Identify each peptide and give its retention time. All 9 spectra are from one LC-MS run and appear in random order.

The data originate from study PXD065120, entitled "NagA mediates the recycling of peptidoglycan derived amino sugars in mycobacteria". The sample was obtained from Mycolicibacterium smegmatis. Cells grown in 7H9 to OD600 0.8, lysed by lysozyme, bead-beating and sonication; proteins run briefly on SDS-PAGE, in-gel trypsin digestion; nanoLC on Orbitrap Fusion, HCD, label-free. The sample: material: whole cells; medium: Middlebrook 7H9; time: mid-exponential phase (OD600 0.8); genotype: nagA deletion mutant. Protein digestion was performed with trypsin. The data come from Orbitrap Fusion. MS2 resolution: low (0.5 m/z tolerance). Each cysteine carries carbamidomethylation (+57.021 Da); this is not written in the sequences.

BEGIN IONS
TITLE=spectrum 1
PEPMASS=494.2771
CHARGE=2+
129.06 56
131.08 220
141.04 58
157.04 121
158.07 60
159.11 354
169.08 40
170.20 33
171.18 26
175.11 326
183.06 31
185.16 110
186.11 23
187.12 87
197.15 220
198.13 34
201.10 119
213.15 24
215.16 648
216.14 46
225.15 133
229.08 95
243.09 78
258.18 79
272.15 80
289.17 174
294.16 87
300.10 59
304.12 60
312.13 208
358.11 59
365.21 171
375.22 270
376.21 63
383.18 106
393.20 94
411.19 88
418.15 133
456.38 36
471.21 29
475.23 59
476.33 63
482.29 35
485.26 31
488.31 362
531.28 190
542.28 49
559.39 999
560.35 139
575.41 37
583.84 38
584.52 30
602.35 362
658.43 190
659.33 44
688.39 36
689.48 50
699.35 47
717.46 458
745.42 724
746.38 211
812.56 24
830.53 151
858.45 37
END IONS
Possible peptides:
* ELSVALAER 99%
Fragment annotation:
157.04	y_1-H2O
175.11	y_1
215.16	a_2
225.15	b_2-H2O
243.09	b_2
304.12	y_2
312.13	b_3-H2O
358.11	y_3-NH3
375.22	y_3
376.21	y_3 iso1
411.19	b_4-H2O
471.21	y_4-NH3
482.29	b_5-H2O
485.26	precursor-H2O(2+)
488.31	y_4
542.28	y_5-NH3
559.39	y_5
560.35	y_5 iso1
658.43	y_6
659.33	y_6 iso1
745.42	y_7
746.38	y_7 iso1
858.45	y_8
RT: 43.5 min

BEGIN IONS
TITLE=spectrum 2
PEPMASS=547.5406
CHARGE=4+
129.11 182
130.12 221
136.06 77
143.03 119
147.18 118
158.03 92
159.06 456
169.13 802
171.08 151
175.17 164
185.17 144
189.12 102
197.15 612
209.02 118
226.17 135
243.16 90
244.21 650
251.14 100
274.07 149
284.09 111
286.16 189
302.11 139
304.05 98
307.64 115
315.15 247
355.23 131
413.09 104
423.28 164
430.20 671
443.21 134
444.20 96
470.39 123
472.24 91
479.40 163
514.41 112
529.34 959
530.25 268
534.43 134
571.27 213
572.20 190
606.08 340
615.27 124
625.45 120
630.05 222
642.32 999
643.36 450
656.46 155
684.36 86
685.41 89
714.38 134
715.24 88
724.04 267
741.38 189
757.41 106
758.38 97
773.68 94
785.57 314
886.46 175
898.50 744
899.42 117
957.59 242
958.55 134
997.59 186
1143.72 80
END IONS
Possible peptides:
* ARSDVLVSTDWAESNLKAPK 99%
Fragment annotation:
129.11	y_1-H2O
147.18	y_1
158.03	b_3(2+) or y_3(2+)
159.06	imm W
226.17	y_2-H2O
244.21	y_2
315.15	y_3 or b_3
430.20	b_4
443.21	y_4
479.40	y_9(2+)
529.34	b_5
530.25	b_5 iso1
630.05	y_11(2+)
642.32	b_6
643.36	b_6 iso1
724.04	y_13(2+)
741.38	b_7
757.41	y_7
773.68	y_14(2+)
886.46	y_8
957.59	y_9
958.55	y_9 iso1
1143.72	y_10
RT: 54.9 min

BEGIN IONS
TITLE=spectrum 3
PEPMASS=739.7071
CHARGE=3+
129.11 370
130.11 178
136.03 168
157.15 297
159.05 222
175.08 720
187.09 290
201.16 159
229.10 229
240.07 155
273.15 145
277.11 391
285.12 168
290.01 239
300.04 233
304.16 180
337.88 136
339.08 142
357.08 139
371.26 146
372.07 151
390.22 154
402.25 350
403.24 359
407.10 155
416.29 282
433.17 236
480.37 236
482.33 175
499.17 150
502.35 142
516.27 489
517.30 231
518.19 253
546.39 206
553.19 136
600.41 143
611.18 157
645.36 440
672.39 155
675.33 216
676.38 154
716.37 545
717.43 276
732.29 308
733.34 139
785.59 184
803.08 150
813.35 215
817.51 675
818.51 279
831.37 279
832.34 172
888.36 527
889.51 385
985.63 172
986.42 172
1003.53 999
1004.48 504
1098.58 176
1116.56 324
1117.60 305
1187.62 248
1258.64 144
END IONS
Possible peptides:
* GVM(+15.99)ELEGVQAALDATAELLDR 99%
Fragment annotation:
129.11	a_2
157.15	b_2 or y_1-H2O
175.08	y_1
290.01	y_2
304.16	b_3
403.24	y_3
433.17	b_4
480.37	b_9(2+)
502.35	y_9(2+)
516.27	y_4
546.39	b_5
645.36	y_5
675.33	b_6
716.37	y_6
717.43	y_6 iso1
732.29	b_7
733.34	b_7 iso1
813.35	b_8-H2O
817.51	y_7
818.51	y_7 iso1
831.37	b_8
832.34	b_8 iso1
888.36	y_8
889.51	y_8 iso1
1003.53	y_9
1004.48	y_9 iso1
1098.58	y_10-H2O
1116.56	y_10
1187.62	y_11
1258.64	y_12
RT: 108.8 min

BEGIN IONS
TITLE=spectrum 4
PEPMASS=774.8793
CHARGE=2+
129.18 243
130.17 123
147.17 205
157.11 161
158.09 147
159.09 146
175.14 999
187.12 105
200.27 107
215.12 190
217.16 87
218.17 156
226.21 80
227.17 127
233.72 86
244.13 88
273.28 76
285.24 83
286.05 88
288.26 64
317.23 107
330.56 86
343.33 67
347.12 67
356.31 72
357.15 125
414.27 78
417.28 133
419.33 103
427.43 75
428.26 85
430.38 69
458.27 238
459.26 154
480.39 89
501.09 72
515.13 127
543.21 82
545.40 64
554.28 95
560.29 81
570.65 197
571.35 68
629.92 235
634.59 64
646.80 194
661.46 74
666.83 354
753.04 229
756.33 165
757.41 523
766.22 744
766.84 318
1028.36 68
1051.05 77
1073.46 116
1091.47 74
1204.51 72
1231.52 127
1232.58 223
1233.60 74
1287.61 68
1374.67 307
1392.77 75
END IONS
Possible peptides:
* RSTLSGGQQGTWDR 99%
Fragment annotation:
129.18	a_1
157.11	y_1-H2O
175.14	y_1
226.21	b_2-H2O
227.17	b_2-NH3
244.13	b_2
273.28	y_2-NH3
317.23	a_3
430.38	a_4
458.27	b_4
545.40	b_5
560.29	y_4-NH3
766.22	precursor-H2O(2+)
766.84	precursor-NH3(2+)
1073.46	b_11
1091.47	y_10
1204.51	y_11
1287.61	y_12-H2O
1374.67	b_13
1392.77	y_13
RT: 24.9 min

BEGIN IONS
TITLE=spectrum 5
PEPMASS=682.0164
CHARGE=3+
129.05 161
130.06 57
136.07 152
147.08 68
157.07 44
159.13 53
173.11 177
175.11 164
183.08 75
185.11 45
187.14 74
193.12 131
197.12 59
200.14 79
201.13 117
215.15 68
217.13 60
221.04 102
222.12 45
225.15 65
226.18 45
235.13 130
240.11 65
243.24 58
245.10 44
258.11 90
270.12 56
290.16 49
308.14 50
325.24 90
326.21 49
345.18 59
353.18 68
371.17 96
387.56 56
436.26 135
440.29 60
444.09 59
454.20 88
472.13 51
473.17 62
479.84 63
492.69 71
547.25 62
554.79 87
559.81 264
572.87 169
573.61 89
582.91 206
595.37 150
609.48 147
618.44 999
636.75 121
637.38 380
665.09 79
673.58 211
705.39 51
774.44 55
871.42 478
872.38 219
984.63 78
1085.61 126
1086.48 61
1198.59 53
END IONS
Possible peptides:
* LSSSTLEQLTIPHPSYDR 99%
Fragment annotation:
136.07	imm Y
157.07	y_1-H2O
173.11	a_2
175.11	y_1
183.08	b_2-H2O
201.13	b_2
270.12	b_3-H2O
290.16	y_2
436.26	y_7(2+) or y_3-NH3
637.38	y_5
774.44	y_6
871.42	y_7
872.38	y_7 iso1
984.63	y_8
1085.61	y_9
1086.48	y_9 iso1
1198.59	y_10
RT: 67.7 min

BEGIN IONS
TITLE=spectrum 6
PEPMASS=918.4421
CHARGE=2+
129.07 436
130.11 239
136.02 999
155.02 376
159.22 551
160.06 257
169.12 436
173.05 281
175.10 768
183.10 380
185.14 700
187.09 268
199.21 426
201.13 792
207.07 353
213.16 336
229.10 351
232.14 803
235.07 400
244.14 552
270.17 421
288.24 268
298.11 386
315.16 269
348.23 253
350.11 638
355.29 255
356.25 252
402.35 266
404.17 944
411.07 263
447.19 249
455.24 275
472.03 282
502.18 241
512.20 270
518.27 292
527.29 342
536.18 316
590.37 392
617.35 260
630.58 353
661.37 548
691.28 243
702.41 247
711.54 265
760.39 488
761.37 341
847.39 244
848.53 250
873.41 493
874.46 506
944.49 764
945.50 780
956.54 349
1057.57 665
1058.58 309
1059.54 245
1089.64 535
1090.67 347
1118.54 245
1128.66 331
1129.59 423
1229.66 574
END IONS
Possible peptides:
* AYDADATALAIVAADGDGR 99%
Fragment annotation:
136.02	imm Y
175.10	y_1
207.07	a_2
232.14	y_2
235.07	b_2
350.11	b_3
404.17	y_4
502.18	y_5-NH3
518.27	b_5-H2O
536.18	b_5
590.37	y_6
661.37	y_7
691.28	b_7-NH3
760.39	y_8
873.41	y_9
944.49	y_10
1057.57	y_11
1058.58	y_11 iso1
1128.66	y_12
1229.66	y_13
RT: 84.8 min

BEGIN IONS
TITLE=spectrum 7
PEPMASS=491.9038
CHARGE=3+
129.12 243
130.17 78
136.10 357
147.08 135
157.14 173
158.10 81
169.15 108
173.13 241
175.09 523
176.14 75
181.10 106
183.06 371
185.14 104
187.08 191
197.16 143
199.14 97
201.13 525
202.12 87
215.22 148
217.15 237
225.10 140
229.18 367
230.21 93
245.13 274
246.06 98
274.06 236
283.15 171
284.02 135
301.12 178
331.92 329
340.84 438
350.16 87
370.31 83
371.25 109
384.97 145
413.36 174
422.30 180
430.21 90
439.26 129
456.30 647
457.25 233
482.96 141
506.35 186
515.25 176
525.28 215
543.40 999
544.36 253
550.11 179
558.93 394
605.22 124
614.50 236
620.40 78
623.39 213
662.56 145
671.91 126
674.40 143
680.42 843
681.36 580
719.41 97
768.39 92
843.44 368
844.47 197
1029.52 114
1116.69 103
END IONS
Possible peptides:
* LDESGEYHSPALR 99%
Fragment annotation:
136.10	imm Y
157.14	y_1-H2O
175.09	y_1
201.13	a_2
229.18	b_2
340.84	y_6(2+)
413.36	y_7-H2O(2+)
422.30	y_7(2+)
439.26	y_4-NH3
456.30	y_4
457.25	y_4 iso1
515.25	y_9(2+)
543.40	y_5
544.36	y_5 iso1
558.93	y_10(2+)
614.50	y_11-H2O(2+)
623.39	y_11(2+)
680.42	y_6
843.44	y_7
844.47	y_7 iso1
1029.52	y_9
1116.69	y_10
RT: 30.0 min

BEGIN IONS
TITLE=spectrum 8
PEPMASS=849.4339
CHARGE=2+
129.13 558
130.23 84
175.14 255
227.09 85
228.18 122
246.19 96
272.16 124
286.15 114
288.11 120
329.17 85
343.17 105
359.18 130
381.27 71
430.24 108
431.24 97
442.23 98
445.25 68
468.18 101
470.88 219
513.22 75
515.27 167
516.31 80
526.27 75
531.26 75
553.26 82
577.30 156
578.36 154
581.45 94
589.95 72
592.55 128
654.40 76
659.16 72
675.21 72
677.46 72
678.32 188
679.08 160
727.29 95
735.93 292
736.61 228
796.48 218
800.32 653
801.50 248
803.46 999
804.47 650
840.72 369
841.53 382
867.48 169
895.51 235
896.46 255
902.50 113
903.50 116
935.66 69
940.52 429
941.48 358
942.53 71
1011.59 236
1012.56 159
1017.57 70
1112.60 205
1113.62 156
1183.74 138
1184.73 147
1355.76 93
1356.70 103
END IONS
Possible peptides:
* VKDGDATAHPEFAIAR 99%
Fragment annotation:
175.14	y_1
228.18	b_2
246.19	y_2
343.17	b_3
359.18	y_3
430.24	y_4
470.88	y_8(2+)
515.27	b_5
577.30	y_5
592.55	y_11(2+)
678.32	y_13(2+)
735.93	y_14(2+)
800.32	y_15(2+)
803.46	y_7
804.47	y_7 iso1
840.72	precursor-H2O(2+)
867.48	a_9
895.51	b_9
940.52	y_8
1011.59	y_9
1012.56	y_9 iso1
1112.60	y_10
1113.62	y_10 iso1
1183.74	y_11
1355.76	y_13
RT: 30.3 min

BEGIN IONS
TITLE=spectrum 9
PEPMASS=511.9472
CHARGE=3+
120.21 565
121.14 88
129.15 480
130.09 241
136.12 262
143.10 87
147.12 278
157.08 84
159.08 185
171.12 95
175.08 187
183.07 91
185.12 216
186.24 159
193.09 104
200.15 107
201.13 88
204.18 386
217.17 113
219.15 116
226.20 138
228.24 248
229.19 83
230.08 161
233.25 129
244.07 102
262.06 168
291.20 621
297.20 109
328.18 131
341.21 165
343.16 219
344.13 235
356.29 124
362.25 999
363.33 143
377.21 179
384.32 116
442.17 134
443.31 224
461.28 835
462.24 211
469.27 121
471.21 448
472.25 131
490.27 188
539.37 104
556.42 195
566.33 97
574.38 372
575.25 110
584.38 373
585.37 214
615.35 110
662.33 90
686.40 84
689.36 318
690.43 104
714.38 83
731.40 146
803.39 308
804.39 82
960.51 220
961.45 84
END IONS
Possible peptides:
* DKAGVLFNDLVASGK 99%
Fragment annotation:
120.21	imm F
129.15	y_1-H2O
147.12	y_1
204.18	y_2
244.07	b_2
291.20	y_3
297.20	b_3-H2O
362.25	y_4
363.33	y_4 iso1
443.31	y_5-H2O or a_5
461.28	y_5
462.24	y_5 iso1
471.21	b_5
472.25	b_5 iso1
566.33	b_6-H2O
574.38	y_6
575.25	y_6 iso1
584.38	b_6
689.36	y_7
690.43	y_7 iso1
731.40	b_7
803.39	y_8
804.39	y_8 iso1
960.51	b_9
961.45	b_9 iso1
RT: 67.9 min